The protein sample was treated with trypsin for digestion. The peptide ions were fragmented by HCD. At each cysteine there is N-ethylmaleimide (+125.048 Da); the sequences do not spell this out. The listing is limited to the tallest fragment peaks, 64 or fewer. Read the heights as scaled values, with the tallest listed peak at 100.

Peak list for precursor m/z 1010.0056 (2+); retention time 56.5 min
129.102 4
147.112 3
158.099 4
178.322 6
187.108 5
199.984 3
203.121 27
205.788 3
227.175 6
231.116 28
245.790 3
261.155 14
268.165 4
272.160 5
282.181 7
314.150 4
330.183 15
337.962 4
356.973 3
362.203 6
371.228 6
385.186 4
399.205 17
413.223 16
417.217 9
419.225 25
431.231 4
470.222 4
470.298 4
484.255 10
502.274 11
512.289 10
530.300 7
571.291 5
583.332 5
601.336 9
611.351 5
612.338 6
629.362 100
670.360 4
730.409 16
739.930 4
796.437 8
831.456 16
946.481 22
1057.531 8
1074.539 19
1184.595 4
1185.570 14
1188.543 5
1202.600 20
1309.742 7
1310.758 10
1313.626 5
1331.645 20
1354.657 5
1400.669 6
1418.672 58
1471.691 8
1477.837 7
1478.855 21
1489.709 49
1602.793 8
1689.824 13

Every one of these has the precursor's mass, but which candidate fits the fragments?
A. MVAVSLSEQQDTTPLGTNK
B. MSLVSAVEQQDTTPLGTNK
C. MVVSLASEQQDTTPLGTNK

C
Matched b and y fragment ions: 15 for A, 13 for B and 21 for C.

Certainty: almost certain
Matched peaks: y1-H2O (129.10) | y1 (147.11) | internal VS (187.11) | a2 (203.12) | b2 (231.12) | y2 (261.16) | internal PLG (268.17) | internal SLA (272.16) | b3 (330.18) | y3 (362.20) | internal VSLA (371.23) | b4-H2O (399.21) | b4 (417.22) | y4 (419.23) | b5-H2O (512.29) | b5 (530.30) | b6 (601.34) | y6-H2O (611.35) | y6-NH3 (612.34) | y6 (629.36) | b7-H2O (670.36) | y7 (730.41) | y8 (831.46) | y9 (946.48) | y10 (1074.54) | y11-H2O (1184.60) | y11-NH3 (1185.57) | b11 (1188.54) | y11 (1202.60) | y12-H2O (1313.63) | y12 (1331.65) | y13-H2O (1400.67) | y13 (1418.67) | y14-H2O (1471.69) | y14 (1489.71) | y15 (1602.79) | y16 (1689.82)